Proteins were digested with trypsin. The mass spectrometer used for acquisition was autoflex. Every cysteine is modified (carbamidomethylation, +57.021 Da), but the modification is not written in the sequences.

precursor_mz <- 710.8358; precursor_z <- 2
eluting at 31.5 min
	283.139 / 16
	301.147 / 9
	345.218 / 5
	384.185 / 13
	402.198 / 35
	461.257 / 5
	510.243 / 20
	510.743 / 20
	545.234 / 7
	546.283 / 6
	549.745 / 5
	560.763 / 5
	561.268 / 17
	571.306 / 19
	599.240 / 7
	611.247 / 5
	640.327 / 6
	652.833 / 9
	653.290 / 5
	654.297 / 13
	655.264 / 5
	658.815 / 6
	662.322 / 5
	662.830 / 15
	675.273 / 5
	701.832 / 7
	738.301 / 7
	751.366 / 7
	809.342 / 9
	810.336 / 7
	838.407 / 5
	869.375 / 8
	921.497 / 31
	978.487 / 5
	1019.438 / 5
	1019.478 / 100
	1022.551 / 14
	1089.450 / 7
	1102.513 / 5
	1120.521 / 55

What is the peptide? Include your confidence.
  NSVTPLAS(+79.97)PEPTK (very high)

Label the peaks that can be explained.
345.218 -> y3, 571.306 -> y5, 738.301 -> y6, 809.342 -> y7, 1019.478 -> y9, 510.243 -> y9^2+, 1120.521 -> y10, 560.763 -> y10^2+, 301.147 -> b3, 402.198 -> b4, 640.327 -> y6-H3PO4, 921.497 -> y9-H3PO4, 461.257 -> y9-H3PO4^2+, 1022.551 -> y10-H3PO4, 1102.513 -> y10-H2O, 283.139 -> b3-H2O, 384.185 -> b4-H2O, 978.487 -> b10-H3PO4, 701.832 -> parent-H2O^2+, 675.273 -> int(PLAS(+79.97)PE), 510.743 -> y9^2+ iso1

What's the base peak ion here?
m/z 1019.478 is identified as y9, representing the last 9 residues (PLASPEPTK), charge 1+.

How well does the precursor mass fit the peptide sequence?
Theory gives m/z 710.8396; the error is then -5.4 ppm.

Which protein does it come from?
6-phosphofructo-2-kinase/fructose-2,6-bisphosphatase 3 (PFKFB3, Q16875), residues 460 to 472.